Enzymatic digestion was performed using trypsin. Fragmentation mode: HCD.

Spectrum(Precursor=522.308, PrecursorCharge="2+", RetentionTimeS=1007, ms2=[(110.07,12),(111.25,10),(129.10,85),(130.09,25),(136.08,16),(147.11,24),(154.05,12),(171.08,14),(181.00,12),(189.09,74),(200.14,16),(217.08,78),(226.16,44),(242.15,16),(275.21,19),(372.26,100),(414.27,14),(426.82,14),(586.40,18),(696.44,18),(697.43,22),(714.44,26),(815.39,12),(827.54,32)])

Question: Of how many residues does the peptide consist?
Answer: It has 9 residues.

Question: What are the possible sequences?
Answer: {"SEIQTIPKK": "confident, 99%"}

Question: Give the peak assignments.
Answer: y1 (147.11) | y2 (275.21) | y3 (372.26) | y5 (586.40) | y6 (714.44) | y7 (827.54) | y7^2+ (414.27) | b2 (217.08) | y1-H2O (129.10) | y1-NH3 (130.09) | y6-H2O (696.44) | y6-NH3 (697.43) | a2 (189.09) | int(PK) (226.16) | int(IQ) (242.15)